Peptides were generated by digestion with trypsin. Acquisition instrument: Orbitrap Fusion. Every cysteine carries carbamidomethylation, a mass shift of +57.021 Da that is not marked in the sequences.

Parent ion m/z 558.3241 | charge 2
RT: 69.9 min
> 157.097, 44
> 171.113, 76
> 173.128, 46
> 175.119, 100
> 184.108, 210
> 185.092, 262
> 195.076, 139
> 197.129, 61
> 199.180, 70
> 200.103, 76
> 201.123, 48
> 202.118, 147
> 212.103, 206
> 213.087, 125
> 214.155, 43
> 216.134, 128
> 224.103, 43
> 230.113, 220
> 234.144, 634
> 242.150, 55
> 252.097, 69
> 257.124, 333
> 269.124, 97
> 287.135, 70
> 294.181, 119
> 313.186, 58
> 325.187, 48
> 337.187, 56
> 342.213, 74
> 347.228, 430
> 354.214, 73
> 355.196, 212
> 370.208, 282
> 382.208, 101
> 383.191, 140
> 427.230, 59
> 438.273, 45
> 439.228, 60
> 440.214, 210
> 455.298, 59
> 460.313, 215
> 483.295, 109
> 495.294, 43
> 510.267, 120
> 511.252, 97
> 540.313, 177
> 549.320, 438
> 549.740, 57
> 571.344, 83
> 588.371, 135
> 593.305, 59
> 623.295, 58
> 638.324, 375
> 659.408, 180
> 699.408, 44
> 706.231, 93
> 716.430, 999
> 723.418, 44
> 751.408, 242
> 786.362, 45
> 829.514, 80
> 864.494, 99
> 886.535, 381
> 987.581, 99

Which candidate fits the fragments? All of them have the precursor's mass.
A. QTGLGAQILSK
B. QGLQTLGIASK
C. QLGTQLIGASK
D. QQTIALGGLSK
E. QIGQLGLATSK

Candidate A, QTGLGAQILSK. Matches among the b and y ions: 11 for A, 4 for B, 5 for C, 4 for D and 5 for E.

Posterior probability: 99%
Fragment annotation: 234.144 [y2] | 347.228 [y3] | 460.313 [y4] | 588.371 [y5] | 659.408 [y6] | 716.430 [y7] | 829.514 [y8] | 886.535 [y9] | 987.581 [y10] | 230.113 [b2] | 287.135 [b3] | 216.134 [y2-H2O] | 571.344 [y5-NH3] | 699.408 [y7-NH3] | 212.103 [b2-H2O] | 213.087 [b2-NH3] | 269.124 [b3-H2O] | 382.208 [b4-H2O] | 383.191 [b4-NH3] | 439.228 [b5-H2O] | 440.214 [b5-NH3] | 510.267 [b6-H2O] | 511.252 [b6-NH3] | 638.324 [b7-H2O] | 751.408 [b8-H2O] | 864.494 [b9-H2O] | 202.118 [a2] | 549.320 [precursor-H2O++] | 171.113 [int(GL)] | 173.128 [int(LS-CO)] | 200.103 [int(AQ)] | 201.123 [int(LS)] | 214.155 [int(QI-CO)] | 242.150 [int(QI)] | 257.124 [int(GAQ)] | 313.186 [int(AQI)] | 370.208 [int(LGAQ)]